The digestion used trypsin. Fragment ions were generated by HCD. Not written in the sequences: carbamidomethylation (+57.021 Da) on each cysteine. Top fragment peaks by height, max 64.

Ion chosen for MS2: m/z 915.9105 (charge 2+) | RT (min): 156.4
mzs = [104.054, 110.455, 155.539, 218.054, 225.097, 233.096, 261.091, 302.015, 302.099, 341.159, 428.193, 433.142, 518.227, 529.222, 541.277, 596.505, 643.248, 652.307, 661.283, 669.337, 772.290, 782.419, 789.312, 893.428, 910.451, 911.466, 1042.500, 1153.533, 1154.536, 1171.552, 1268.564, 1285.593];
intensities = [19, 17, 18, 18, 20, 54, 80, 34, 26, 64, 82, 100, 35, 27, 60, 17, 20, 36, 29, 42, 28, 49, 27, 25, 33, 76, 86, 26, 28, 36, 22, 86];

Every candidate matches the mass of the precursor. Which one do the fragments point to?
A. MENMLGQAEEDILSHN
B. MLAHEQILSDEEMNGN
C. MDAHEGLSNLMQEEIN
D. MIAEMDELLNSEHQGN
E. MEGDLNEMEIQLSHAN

E
For the b and y ions, the match counts are 1 for A, 0 for B, 0 for C, 0 for D and 12 for E.

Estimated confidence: 0.90
Assignments:
y3	341.159
y4	428.193
y5	541.277
y6	669.337
y7	782.419
y8	911.466
y9	1042.500
y10	1171.552
y11	1285.593
b2	261.091
b4	433.142
b7	789.312
y6-NH3	652.307
y10-H2O	1153.533
y11-NH3	1268.564
b6-NH3	643.248
b7-NH3	772.290
a2	233.096
internal-EGD	302.099
imm(M)	104.054
y10-H2O iso1	1154.536